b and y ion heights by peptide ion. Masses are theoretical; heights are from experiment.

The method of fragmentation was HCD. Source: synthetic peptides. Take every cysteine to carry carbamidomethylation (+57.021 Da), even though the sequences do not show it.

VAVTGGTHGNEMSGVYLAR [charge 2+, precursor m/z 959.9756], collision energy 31
1196.573|100.0 = y11
825.389|73.0 = y16(2+)
667.320|53.0 = y12(2+)
1333.632|41.0 = y12
874.923|35.0 = y17(2+)
171.113|34.0 = b2
774.865|32.0 = y15(2+)
175.119|31.0 = y1
896.466|28.0 = y8
1139.551|26.0 = y10
522.303|25.0 = y4
765.425|25.0 = y7
1548.722|20.0 = y15
1649.770|20.0 = y16
723.378|19.0 = b8
1025.508|19.0 = y9
270.181|17.0 = b3
910.441|17.0 = y18(2+)
746.354|15.0 = y14(2+)
246.156|14.0 = y2
678.393|14.0 = y6
359.240|13.0 = y3
1023.485|10.0 = b11
717.843|9.0 = y13(2+)
780.400|9.0 = b9
1434.679|9.0 = y13
1491.701|9.0 = y14
485.272|8.0 = b6
371.229|7.0 = b4
586.320|7.0 = b7
1397.648|7.0 = b15
894.443|6.0 = b10
1154.526|4.0 = b12
1298.579|4.0 = b14
621.372|3.0 = y5
1560.711|3.0 = b16
649.793|2.0 = b14(2+)
1748.839|2.0 = y17

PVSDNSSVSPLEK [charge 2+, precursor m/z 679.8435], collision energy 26
1162.559|100.0 = y11
197.128|50.0 = b2
486.292|29.0 = y4
573.324|27.0 = y5
399.187|16.0 = b4
759.425|16.0 = y7
960.500|16.0 = y9
846.457|15.0 = y8
1075.527|14.0 = y10
284.160|11.0 = b3
1261.627|10.0 = y12
147.113|8.0 = y1
276.155|8.0 = y2
672.393|8.0 = y6
873.395|7.0 = b9
513.230|5.0 = b5
600.262|5.0 = b6
786.363|4.0 = b8
631.317|3.0 = y12(2+)
1083.532|3.0 = b11
1212.574|3.0 = b12
389.239|2.0 = y3
687.294|2.0 = b7
581.783|1.0 = y11(2+)

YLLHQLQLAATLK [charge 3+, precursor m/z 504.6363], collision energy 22
618.377|100.0 = y11(2+)
505.295|53.0 = b8(2+)
616.403|51.0 = y6
503.319|41.0 = y5
448.753|33.0 = b7(2+)
674.919|24.0 = y12(2+)
277.155|22.0 = b2
432.282|16.0 = y4
744.461|13.0 = y7
896.499|11.0 = b7
561.835|10.0 = y10(2+)
768.440|9.0 = b6
308.705|6.0 = y6(2+)
655.356|6.0 = b5
384.724|5.0 = b6(2+)
361.245|4.0 = y3
540.814|4.0 = b9(2+)
985.604|4.0 = y9
328.182|3.0 = b5(2+)
372.734|3.0 = y7(2+)
493.306|3.0 = y9(2+)
147.113|2.0 = y1
252.163|2.0 = y5(2+)
260.197|2.0 = y2
527.298|2.0 = b4
857.545|2.0 = y8
1009.583|2.0 = b8
429.276|1.0 = y8(2+)

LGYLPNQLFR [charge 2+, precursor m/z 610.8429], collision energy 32
774.426|100.0 = y6
334.176|29.0 = b3
887.510|14.0 = y7
387.716|13.0 = y6(2+)
1107.595|9.0 = y9
677.373|5.0 = y5
171.113|3.0 = b2
175.119|3.0 = y1
563.330|3.0 = y4
322.187|2.0 = y2
435.271|2.0 = y3
444.259|2.0 = y7(2+)
1050.573|2.0 = y8